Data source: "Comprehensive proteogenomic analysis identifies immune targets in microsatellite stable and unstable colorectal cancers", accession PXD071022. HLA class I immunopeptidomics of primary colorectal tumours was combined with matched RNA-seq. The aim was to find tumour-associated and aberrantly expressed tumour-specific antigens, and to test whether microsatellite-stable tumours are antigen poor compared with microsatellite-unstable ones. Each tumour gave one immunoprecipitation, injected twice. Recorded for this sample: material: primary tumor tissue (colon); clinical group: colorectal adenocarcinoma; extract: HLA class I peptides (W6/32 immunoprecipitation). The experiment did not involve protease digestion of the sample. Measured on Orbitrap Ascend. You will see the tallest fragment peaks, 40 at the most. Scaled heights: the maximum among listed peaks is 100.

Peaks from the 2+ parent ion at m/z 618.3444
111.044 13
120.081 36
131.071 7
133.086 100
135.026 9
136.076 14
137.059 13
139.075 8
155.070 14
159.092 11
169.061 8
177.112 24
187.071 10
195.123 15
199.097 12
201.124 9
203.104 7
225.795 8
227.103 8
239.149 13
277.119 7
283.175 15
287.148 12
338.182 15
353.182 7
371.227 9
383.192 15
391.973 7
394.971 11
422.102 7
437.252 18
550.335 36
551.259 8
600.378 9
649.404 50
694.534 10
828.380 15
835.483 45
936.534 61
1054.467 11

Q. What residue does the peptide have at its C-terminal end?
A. Arginine [R].

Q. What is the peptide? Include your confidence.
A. EGITWVLVYR (99%)

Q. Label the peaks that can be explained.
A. Imm-Y = 136.076; Imm-W = 159.092; b2-H2O = 169.061; b2 = 187.071; y2 = 338.182; b4-H2O = 383.192; y3 = 437.252; y4 = 550.335; y5 = 649.404; y6 = 835.483; y7 = 936.534